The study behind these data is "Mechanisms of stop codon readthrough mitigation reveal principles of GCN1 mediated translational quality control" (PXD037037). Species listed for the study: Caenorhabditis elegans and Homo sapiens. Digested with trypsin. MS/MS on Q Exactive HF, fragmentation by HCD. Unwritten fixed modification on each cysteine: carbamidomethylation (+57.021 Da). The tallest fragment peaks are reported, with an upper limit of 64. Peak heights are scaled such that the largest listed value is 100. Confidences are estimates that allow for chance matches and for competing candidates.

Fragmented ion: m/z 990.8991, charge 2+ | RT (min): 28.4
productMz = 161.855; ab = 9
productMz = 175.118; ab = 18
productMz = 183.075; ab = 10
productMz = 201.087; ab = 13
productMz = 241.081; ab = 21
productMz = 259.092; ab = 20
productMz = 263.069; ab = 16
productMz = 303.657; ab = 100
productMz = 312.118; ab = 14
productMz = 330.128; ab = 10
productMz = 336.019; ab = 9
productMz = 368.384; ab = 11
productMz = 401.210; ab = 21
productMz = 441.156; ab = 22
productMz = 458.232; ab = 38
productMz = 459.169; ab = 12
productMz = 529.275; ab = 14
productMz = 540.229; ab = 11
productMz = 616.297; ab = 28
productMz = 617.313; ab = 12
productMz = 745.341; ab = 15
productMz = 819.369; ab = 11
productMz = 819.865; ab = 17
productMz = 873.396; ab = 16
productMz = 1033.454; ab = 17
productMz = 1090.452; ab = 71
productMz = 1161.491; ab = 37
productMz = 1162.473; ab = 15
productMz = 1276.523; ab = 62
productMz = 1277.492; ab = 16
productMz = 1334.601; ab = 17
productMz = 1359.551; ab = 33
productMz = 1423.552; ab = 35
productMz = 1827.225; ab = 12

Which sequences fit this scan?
{"EAEEVM(+15.99)DAGCQESAGPER": "very high, 99%"}

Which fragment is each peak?
175.118: y(1), 183.075: b(2)-18, 201.087: b(2), 241.081: internal EE-18, 259.092: internal EE, 263.069: internal M(+15.99)D, 312.118: b(3)-18, 330.128: b(3), 401.210: y(3), 441.156: b(4)-18, 458.232: y(4), 459.169: b(4), 529.275: y(5), 540.229: b(5)-18, 616.297: y(6), 745.341: y(7), 873.396: y(8), 1033.454: y(9), 1090.452: y(10), 1161.491: y(11), 1276.523: y(12), 1359.551: y(13)-64, 1423.552: y(13)